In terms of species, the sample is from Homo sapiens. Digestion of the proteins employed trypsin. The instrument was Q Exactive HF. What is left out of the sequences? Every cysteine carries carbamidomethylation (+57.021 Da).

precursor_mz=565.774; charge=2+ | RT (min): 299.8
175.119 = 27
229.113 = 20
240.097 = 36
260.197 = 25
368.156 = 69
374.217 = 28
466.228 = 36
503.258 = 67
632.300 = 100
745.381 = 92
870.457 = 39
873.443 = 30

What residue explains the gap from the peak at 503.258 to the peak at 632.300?
Gap 129.042: glutamate (E), residue mass 129.043.

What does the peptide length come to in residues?
9 residues.

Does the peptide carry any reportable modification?
No.

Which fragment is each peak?
175.119  y1 +R
374.217  y3 +AQ
503.258  y4 +E
632.300  y5 +E
745.381  y6 +L
873.443  y7 +Q
240.097  b2-H2O
368.156  b3-H2O

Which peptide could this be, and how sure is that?
EQQLEEAQR
How sure: very high, 99%